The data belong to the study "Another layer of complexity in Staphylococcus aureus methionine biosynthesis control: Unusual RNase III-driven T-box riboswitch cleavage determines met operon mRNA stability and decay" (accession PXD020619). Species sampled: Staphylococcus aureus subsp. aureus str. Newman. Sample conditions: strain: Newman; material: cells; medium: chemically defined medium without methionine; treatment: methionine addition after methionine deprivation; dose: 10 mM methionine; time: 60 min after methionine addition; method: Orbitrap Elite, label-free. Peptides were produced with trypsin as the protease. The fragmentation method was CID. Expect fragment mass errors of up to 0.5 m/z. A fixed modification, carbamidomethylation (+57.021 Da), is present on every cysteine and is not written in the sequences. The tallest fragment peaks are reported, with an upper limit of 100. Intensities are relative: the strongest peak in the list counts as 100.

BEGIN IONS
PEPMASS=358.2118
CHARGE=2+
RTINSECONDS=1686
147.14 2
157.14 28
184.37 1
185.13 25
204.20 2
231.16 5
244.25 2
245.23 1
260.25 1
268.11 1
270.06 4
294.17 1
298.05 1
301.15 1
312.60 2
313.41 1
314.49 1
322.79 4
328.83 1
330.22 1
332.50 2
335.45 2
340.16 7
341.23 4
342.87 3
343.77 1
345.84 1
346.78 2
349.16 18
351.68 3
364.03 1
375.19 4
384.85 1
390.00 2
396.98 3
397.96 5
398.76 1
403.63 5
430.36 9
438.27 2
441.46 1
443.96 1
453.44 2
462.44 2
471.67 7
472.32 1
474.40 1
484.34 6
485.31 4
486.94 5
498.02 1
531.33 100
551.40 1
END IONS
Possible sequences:
1) AIGVMPK: very strong
Mods: none | Error: -1.1 ppm | Cleavages seen: 5 of 6 | Taxon: Staphylococcus aureus | Measured neutral mass: 714.409 Da | Order not fixed by the main ion series: G3-V4
Fragment ions:
147.14: y1
157.14: a2
185.13: b2
244.25: y2
322.79: y6(2+)
341.23: b4
349.16: prec-H2O(2+)
375.19: y3
531.33: y5